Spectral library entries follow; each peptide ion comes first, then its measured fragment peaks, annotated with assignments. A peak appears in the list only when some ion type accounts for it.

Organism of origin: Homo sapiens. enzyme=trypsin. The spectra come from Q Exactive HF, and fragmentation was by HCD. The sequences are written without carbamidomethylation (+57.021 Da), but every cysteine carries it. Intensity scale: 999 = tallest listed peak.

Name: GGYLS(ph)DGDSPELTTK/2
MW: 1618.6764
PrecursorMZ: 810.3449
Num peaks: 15
129.103 217 y1-18
130.087 59 y1-17
136.076 999 Y immonium
147.113 165 y1
248.161 158 y2
278.114 299 b3
340.187 59 internal-PEL
349.208 222 y3
462.293 176 y4
688.389 369 y6
775.421 398 y7
890.445 122 y8
947.470 275 y9
1131.515 356 y11-98
1244.600 162 y12-98
Probability: 99%